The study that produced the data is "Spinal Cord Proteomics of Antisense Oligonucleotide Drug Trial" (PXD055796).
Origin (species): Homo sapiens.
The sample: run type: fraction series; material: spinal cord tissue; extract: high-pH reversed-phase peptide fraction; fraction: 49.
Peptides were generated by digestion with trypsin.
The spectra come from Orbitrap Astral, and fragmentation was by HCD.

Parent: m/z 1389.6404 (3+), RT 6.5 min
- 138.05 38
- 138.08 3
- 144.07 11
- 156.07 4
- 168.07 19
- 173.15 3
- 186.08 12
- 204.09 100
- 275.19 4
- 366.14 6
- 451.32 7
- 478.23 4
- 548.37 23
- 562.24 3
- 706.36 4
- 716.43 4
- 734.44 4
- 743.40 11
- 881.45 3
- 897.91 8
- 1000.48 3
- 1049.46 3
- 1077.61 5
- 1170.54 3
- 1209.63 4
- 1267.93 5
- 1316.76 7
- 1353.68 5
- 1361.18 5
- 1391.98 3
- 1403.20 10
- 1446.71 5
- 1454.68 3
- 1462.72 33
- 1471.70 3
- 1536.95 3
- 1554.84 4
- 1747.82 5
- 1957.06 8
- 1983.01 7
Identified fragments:
ion	m/z
HexNAc fragment	138.05
HexNAc fragment	144.07
HexNAc-2H2O	168.07
HexNAc-H2O	186.08
HexNAc	204.09
HexHexNAc	366.14
y1	451.32
internal TTQF	478.23
y2	548.37
b4	706.36
y4-H2O	716.43
y4	734.44
b8-NH3	1049.46
y7	1077.61
Y0++	1361.18
Y1++	1462.72
y11	1554.84
Peptide call: [TMTpro]-GTNESDSATTQFTTEIDAPK[TMTpro], glycosylated (about 1445 Da of glycan, composition uncertain), taking the precursor as the M+1 isotope peak
Reliability: probable, 90%
Observed mass: 4165.899 Da